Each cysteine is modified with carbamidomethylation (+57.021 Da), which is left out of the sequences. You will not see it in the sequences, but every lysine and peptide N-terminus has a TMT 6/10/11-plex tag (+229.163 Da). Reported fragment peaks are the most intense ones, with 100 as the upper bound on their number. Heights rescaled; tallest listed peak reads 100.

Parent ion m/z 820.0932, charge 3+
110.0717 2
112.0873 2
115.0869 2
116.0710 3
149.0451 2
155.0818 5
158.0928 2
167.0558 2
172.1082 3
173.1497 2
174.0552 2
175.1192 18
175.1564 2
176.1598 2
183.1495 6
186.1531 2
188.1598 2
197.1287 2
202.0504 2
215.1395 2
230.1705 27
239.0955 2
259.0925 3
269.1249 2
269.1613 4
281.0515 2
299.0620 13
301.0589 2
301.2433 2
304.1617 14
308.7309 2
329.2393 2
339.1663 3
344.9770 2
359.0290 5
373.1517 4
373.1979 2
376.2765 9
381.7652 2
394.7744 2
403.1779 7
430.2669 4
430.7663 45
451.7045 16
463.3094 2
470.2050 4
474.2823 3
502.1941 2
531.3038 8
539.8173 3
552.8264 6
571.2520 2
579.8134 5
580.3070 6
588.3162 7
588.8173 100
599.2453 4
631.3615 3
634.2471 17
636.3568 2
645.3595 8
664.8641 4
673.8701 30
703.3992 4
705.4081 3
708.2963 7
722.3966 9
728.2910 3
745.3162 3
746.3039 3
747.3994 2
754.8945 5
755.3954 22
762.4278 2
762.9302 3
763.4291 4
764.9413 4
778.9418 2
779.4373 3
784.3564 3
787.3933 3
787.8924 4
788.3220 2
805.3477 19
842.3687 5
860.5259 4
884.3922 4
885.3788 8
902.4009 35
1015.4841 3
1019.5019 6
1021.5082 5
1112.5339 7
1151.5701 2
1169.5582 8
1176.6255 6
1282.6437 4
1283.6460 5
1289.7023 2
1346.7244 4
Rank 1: GKTDSNDLGPLPPGW(diox)EER
ID confidence: 0.85
Modifications: dioxidation on W15
Calculated mass: 2457.2542 Da
Backbone bonds with an ion: 12 of 17
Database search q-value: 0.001
Taxon: Mus musculus
Explained peaks: immonium R-NH3 112.0873 | int. GP 155.0818 | y1-NH3 158.0928 | y1 175.1192 | tag ion 230.1705 | int. EE 259.0925 | y2 304.1617 | int. PGW(diox) 373.1517 | y6++ 403.1779 | b4++ 430.7663 | y7++ 451.7045 | int. PPGW(diox) 470.2050 | b5++ 474.2823 | int. PGW(diox)E 502.1941 | b6++ 531.3038 | b7-H2O++ 579.8134 | b7-NH3++ 580.3070 | b7++ 588.8173 | int. PPGW(diox)E 599.2453 | y4-NH3 634.2471 | b8-H2O++ 636.3568 | b8++ 645.3595 | b9-H2O++ 664.8641 | b9++ 673.8701 | y5 708.2963 | b10++ 722.3966 | int. PPGW(diox)EE 728.2910 | b11++ 778.9418 | b11++ iso1 779.4373 | y6-NH3 788.3220 | y6 805.3477 | b4 860.5259 | y7-H2O 884.3922 | y7-NH3 885.3788 | y7 902.4009 | y8 1015.4841 | y9 1112.5339 | y10 1169.5582 | b7 1176.6255 | y11 1282.6437 | y11 iso1 1283.6460 | b8 1289.7023 | b9 1346.7244

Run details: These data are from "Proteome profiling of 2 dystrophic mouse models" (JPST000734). This sample is of Mus musculus origin. Conditions of this sample: strain: C57BL/6 background; material: tibialis anterior muscle; health: mixed: healthy and Duchenne muscular dystrophy models; multiplexed genotypes: wild type, mdx, mdx52 (3 mice each); fraction: IEF fraction 37. The sample was digested using trypsin. Instrument = Q Exactive; fragmentation = HCD.